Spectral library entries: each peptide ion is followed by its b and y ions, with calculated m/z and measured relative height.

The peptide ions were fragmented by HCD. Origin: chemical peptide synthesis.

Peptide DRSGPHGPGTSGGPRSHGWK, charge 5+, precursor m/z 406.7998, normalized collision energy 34
147.113 44 y1
257.124 4 b5^2+
272.135 6 b2
289.824 2 y7^3+
308.831 4 y8^3+
325.654 60 b6^2+
327.839 5 y9^3+
333.192 18 y2
354.165 100 b7^2+
356.849 4 y10^3+
359.167 4 b3
390.214 26 y3
402.691 15 b8^2+
416.189 70 b4
431.202 80 b9^2+
434.233 11 y7^2+
441.890 10 y13^3+
462.744 18 y8^2+
472.896 4 b15^3+
481.726 6 b10^2+
491.254 46 y9^2+
501.906 4 b16^3+
513.242 24 b5
525.242 2 b11^2+
527.273 6 y4
534.770 40 y10^2+
585.294 8 y11^2+
613.805 24 y12^2+
614.305 18 y5
650.300 31 b6
707.322 22 b7

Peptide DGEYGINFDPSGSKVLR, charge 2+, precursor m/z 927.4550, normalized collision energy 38
173.056 6 b2
175.119 8 y1
288.203 3 y2
302.098 15 b3
387.271 3 y3
422.256 4 y8^2+
465.162 1 b4
515.366 2 y4
522.183 7 b5
602.398 1 y5
659.420 4 y6
746.452 3 y7
843.505 100 y8
958.532 8 y9
1105.600 5 y10
1219.643 11 y11
1332.727 1 y12
1389.749 3 y13

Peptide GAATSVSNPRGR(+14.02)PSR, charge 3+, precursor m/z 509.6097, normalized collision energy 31
129.066 30 b2
175.119 3 y1
200.103 17 b3
301.151 9 b4
359.204 2 y3
420.252 2 y7^2+
477.273 4 y8^2+
520.789 21 y9^2+
570.323 23 y10^2+
613.839 95 y11^2+
664.363 100 y12^2+
699.882 65 y13^2+

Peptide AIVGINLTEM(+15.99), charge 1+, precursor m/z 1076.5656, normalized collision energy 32
166.053 33 y1
185.128 25 b2
284.197 14 b3
295.096 26 y2
341.218 100 b4
396.144 37 y3
454.302 26 b5
509.228 12 y4
568.345 39 b6
623.271 14 y5
681.429 40 b7
782.477 7 b8
793.376 5 y7
892.444 6 y8
911.520 4 b9

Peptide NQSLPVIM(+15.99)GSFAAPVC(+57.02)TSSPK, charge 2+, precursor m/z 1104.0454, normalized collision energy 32
147.113 6 y1
243.109 85 b2
244.166 16 y2
330.141 37 b3
331.198 6 y3
418.230 8 y4
443.225 6 b4
519.277 8 y5
540.278 2 b5
639.346 5 b6
679.308 22 y6
778.376 2 y7
784.876 3 y15^2+
875.429 100 y8
882.937 27 y17^2+
939.479 2 y18^2+
946.466 41 y9
1017.503 29 y10
1164.572 19 y11
1251.604 10 y12
1308.625 37 y13
1455.661 21 y14
1568.745 10 y15
1667.813 2 y16
1764.866 22 y17

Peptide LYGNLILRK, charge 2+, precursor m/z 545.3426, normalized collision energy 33
147.113 53 y1
277.155 16 b2
303.214 8 y2
334.176 3 b3
407.269 14 y7^2+
416.298 10 y3
448.219 7 b4
488.801 25 y8^2+
529.382 25 y4
642.466 13 y5
756.509 13 y6
813.531 100 y7
976.594 20 y8

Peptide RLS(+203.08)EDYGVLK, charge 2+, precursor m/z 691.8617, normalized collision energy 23
147.113 30 y1
260.197 40 y2
416.287 1 y4
562.267 1 b8^2+
579.350 100 y5
689.346 6 b4
694.377 7 y6
804.373 84 b5
1024.458 6 b7
1123.527 44 b8
1236.611 29 b9

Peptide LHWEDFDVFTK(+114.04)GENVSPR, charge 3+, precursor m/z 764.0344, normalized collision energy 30
175.119 6 y1
251.150 59 b2
272.172 16 y2
359.204 30 y3
437.230 14 b3
458.272 8 y4
500.762 14 y8^2+
551.286 16 y9^2+
566.272 5 b4
572.315 20 y5
624.820 10 y10^2+
645.793 2 b10^2+
674.354 3 y11^2+
681.299 6 b5
701.358 12 y6
758.379 100 y7
828.367 5 b6
927.437 4 y15^2+
943.394 33 b7
1000.517 27 y8
1020.477 10 y16^2+
1042.463 28 b8
1101.565 25 y9
1189.531 9 b9
1248.633 16 y10
1290.579 3 b10
1462.729 2 y12